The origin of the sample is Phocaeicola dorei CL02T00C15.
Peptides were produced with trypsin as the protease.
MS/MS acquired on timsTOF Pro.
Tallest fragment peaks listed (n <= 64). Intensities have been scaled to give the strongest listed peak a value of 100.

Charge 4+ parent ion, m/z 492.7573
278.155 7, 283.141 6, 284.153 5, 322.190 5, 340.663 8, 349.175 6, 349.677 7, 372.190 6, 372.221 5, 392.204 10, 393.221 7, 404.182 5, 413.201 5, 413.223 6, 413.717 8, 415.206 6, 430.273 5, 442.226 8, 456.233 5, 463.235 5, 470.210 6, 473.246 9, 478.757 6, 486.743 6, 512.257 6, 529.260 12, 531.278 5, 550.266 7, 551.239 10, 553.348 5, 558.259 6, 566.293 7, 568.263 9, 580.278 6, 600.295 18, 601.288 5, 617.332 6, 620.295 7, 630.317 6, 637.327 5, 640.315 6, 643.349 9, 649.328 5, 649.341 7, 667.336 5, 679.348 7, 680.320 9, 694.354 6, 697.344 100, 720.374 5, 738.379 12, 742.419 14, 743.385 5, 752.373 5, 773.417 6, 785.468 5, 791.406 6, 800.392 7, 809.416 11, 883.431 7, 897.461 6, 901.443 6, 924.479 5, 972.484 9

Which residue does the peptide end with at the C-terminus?
Lysine [K].

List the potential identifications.
YAVSHLETAVSLPANHMK (confidence 0.99)

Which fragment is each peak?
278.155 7 y2, 283.141 6 int. PAN, 284.153 5 n/a, 322.190 5 n/a, 340.663 8 y6-NH3 2+, 349.175 6 y6 2+, 349.677 7 n/a, 372.190 6 n/a, 372.221 5 n/a, 392.204 10 n/a, 393.221 7 n/a, 404.182 5 n/a, 413.201 5 n/a, 413.223 6 n/a, 413.717 8 n/a, 415.206 6 y3, 430.273 5 n/a, 442.226 8 b8-H2O 2+, 456.233 5 n/a, 463.235 5 n/a, 470.210 6 n/a, 473.246 9 n/a, 478.757 6 n/a, 486.743 6 b9 2+, 512.257 6 n/a, 529.260 12 y4, 531.278 5 n/a, 550.266 7 n/a, 551.239 10 int. PANHM, 553.348 5 n/a, 558.259 6 b5, 566.293 7 n/a, 568.263 9 n/a, 580.278 6 n/a, 600.295 18 y5, 601.288 5 n/a, 617.332 6 n/a, 620.295 7 n/a, 630.317 6 n/a, 637.327 5 n/a, 640.315 6 y12-H2O 2+, 643.349 9 n/a, 649.328 5 y12 2+, 649.341 7 n/a, 667.336 5 n/a, 679.348 7 n/a, 680.320 9 y6-NH3, 694.354 6 n/a, 697.344 100 y6, 720.374 5 b14 2+, 738.379 12 n/a, 742.419 14 n/a, 743.385 5 n/a, 752.373 5 n/a, 773.417 6 n/a, 785.468 5 n/a, 791.406 6 n/a, 800.392 7 b7, 809.416 11 y15-NH3 2+, 883.431 7 b8-H2O, 897.461 6 y8, 901.443 6 b8, 924.479 5 n/a, 972.484 9 b9

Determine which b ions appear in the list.
b5, b7, b8, b9 and b14.